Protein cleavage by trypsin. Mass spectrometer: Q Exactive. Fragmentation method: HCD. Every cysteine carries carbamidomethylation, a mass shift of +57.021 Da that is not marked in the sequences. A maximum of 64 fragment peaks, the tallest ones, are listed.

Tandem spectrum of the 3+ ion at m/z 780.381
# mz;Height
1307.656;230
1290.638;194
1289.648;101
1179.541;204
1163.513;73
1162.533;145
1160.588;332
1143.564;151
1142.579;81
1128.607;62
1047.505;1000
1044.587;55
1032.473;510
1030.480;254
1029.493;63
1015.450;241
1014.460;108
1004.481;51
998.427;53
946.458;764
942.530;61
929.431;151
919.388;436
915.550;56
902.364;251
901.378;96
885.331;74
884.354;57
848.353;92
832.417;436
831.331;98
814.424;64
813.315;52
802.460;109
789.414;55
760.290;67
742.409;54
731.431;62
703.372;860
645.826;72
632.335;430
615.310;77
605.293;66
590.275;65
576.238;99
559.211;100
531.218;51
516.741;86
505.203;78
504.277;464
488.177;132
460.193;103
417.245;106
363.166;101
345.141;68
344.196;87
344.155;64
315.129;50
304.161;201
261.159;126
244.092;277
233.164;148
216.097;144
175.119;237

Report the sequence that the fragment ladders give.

Since the precursor at m/z 780.381 has charge 3+, its neutral mass is 2338.121 Da.

y series read C-terminus first; origin at water plus a proton (19.018):
y1 175.119: +156.101 = R
y2 304.161: +129.042 = E
y3 417.245: +113.084 = L/I
y4 504.277: +87.032 = S
y5 632.335: +128.058 = Q
y6 703.372: +71.037 = A
y7 832.417: +129.045 = E
y8 946.458: +114.041 = N
y9 1047.505: +101.047 = T
y10 1160.588: +113.083 = L/I
y11 1307.656: +147.068 = F
Final y -> MH+: 1031.47 = a gap, left open

Starting from a proton (1.007), the b series reads from the N-terminus:
b ion 244.092: +243.085 = maybe D + Q, or E + N, or G + W; order not shown
b ion 505.203: +261.111 = maybe F + N; order not shown
b ion 576.238: +71.035 = A
b ion 848.353: +272.115 = a gap, left open
b ion 919.388: +71.035 = A
b ion 1032.473: +113.085 = L/I
b ion 1179.541: +147.068 = F

So far the sequence reads [243.085 Da][261.111 Da]A[272.115 Da]ALFLTNEAQSLER, with masses in place of the unread parts. Leu and Ile weigh the same, so both are written L.

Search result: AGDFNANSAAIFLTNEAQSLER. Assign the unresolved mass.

- AGD: calculated 243.086, observed 243.085
- FN: calculated 261.111, observed 261.111
- NSA: calculated 272.112, observed 272.115
Total: 2338.119 Da calculated, 2338.121 Da from the precursor.

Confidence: high
Peak assignments: [(1047.505, "y9"), (703.372, "y6"), (946.458, "y8"), (1032.473, "b11"), (504.277, "y4"), (832.417, "y7"), (919.388, "b10"), (632.335, "y5"), (1160.588, "y10"), (244.092, "b3"), (1030.480, "y9-17"), (902.364, "b10-17"), (1015.450, "b11-17"), (175.119, "y1"), (1307.656, "y11"), (1179.541, "b12"), (304.161, "y2"), (1290.638, "y11-17"), (929.431, "y8-17"), (1143.564, "y10-17"), (233.164, "int. IF-28"), (216.097, "a3"), (488.177, "b5-17"), (261.159, "int. IF"), (1014.460, "b11-18"), (417.245, "y3"), (1289.648, "y11-18"), (559.211, "b6-17"), (576.238, "b6"), (831.331, "b9-17"), (901.378, "b10-18"), (848.353, "b9"), (1142.579, "y10-18"), (505.203, "b5"), (615.310, "y5-17"), (345.141, "int. TNE"), (760.290, "b8-17"), (344.155, "int. ANSA"), (1029.493, "y9-18"), (1004.481, "a11"), (315.129, "int. NEA")]